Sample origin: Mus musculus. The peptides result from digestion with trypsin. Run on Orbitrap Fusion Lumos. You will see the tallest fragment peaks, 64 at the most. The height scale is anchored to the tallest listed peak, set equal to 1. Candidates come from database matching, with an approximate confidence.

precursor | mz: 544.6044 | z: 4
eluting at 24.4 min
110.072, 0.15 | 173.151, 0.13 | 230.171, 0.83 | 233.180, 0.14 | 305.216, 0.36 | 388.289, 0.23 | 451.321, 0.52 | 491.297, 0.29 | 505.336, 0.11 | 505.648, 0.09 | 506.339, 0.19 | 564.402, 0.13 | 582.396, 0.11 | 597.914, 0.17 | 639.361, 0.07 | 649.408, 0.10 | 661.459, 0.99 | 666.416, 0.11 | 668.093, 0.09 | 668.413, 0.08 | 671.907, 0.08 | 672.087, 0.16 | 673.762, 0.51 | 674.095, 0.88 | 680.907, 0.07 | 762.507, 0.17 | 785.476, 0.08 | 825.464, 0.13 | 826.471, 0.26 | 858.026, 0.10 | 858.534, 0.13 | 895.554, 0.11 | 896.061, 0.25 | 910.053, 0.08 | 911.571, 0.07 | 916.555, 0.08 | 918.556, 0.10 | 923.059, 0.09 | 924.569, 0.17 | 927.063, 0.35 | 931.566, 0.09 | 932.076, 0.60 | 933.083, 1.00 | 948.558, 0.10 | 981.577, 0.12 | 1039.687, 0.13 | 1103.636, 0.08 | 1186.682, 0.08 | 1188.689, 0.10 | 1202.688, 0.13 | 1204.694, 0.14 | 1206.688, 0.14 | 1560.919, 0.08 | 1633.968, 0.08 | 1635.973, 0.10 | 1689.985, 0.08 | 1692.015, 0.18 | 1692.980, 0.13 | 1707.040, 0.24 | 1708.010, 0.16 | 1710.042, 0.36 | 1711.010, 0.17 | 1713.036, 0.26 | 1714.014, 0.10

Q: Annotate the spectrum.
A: 661.46 y3, 451.32 y1, 305.22 intact tag, 491.30 b3²⁺, 1707.04 b7-H2O, 597.91 y5²⁺, 762.51 y4, 564.40 y2, 981.58 b3, 505.65 b5³⁺

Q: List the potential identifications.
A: [TMTpro]-K[TMTpro]EDK[TMTpro]TPLK[TMTpro]
Chance of being right: 99%

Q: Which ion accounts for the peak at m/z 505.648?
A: m/z: 505.648 | Ion: b5³⁺ | Description: the first 5 residues (KEDKT), charge 3+

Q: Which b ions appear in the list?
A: b3 and b5.